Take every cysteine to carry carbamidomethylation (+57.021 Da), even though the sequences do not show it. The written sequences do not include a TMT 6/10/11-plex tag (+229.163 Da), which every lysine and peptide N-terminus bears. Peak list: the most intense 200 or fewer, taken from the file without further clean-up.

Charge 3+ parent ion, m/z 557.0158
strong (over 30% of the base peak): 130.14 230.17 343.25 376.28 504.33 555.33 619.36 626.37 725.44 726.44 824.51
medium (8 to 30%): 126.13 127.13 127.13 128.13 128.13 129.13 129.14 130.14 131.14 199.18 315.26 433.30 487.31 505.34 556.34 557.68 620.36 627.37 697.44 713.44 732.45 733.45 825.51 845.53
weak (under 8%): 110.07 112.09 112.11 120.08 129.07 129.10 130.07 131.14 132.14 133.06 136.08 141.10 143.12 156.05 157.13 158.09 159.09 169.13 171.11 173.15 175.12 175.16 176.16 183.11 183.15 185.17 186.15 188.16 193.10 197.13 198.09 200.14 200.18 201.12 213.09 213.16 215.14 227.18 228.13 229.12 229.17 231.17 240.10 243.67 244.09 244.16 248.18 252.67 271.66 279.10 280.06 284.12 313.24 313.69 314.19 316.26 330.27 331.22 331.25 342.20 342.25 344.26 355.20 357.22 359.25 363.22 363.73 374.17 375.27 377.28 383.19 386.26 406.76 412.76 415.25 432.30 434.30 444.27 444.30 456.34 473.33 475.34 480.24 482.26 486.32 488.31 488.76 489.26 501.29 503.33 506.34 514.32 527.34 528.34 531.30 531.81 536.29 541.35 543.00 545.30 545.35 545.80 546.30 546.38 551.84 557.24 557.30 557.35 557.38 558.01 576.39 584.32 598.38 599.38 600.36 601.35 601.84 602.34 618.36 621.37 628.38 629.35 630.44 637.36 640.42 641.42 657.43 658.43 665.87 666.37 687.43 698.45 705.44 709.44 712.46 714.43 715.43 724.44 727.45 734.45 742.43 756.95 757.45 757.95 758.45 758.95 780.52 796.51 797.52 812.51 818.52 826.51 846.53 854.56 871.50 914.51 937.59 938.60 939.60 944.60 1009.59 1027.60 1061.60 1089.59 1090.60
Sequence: LPDAVVIIDQK
Match probability: 0.99
Not ruled out: -
PTMs: only the fixed ones
Elemental formula: C71[13C]8H135N15[15N]2O21
Calculated monoisotopic mass: 1668.0228 Da
Error: +1.7 ppm
Explained intensity: 81%
Observed mass: 1668.026 Da
Stretches of unproven order: P2-D3
Labelled peaks: 126.13 = reporter | 127.13 = reporter | 127.13 = reporter | 128.13 = reporter | 128.13 = reporter | 129.13 = reporter | 129.14 = reporter | 130.14 = reporter | 130.14 = reporter | 131.14 = reporter | 131.14 = reporter | 132.14 = reporter isotope | 143.12 = internal AV-CO | 171.11 = internal AV | 185.17 = internal VI-CO | 199.18 = internal II-CO | 200.18 = internal II-CO isotope | 201.12 = internal ID-CO | 213.09 = internal PD | 213.16 = internal VI | 227.18 = internal II | 229.12 = internal ID | 230.17 = cleaved tag | 231.17 = cleaved tag isotope | 244.09 = internal DQ | 244.16 = y2-NH3(2+) | 252.67 = y2(2+) | 284.12 = internal PDA | 315.26 = a1 | 316.26 = a1 isotope | 342.20 = internal IID | 343.25 = b1 | 344.26 = b1 isotope | 359.25 = y1-NH3 | 376.28 = y1 | 377.28 = y1 isotope | 383.19 = internal PDAV | 482.26 = internal PDAVV | 486.32 = y2-H2O | 487.31 = y2-NH3 | 488.31 = y2-NH3 isotope | 504.33 = y2 | 505.34 = y2 isotope | 506.34 = y2 2nd isotope | 527.34 = a3 | 555.33 = b3 | 556.34 = b3 isotope | 598.38 = a4 | 599.38 = a4 isotope | 601.35 = y3-H2O | 602.34 = y3-NH3 | 619.36 = y3 | 620.36 = y3 isotope | 621.37 = y3 2nd isotope | 626.37 = b4 | 627.37 = b4 isotope | 628.38 = b4 2nd isotope | 697.44 = a5 | 698.45 = a5 isotope | 714.43 = y4-H2O | 725.44 = b5 | 726.44 = b5 isotope | 727.45 = b5 2nd isotope | 732.45 = y4 | 733.45 = y4 isotope | 734.45 = y4 2nd isotope | 796.51 = a6 | 797.52 = a6 isotope | 824.51 = b6 | 825.51 = b6 isotope | 826.51 = b6 2nd isotope | 845.53 = y5 | 846.53 = y5 isotope | 937.59 = b7 | 938.60 = b7 isotope | 939.60 = b7 2nd isotope | 944.60 = y6

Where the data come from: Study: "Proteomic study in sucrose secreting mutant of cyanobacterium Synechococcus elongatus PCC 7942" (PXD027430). Sample: Synechococcus elongatus PCC 7942 = FACHB-805. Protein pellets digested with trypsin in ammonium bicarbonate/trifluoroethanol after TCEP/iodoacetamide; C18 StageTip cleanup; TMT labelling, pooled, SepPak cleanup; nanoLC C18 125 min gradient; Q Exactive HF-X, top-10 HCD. Sample conditions: strain: PCC 7942. The proteins had been digested by trypsin.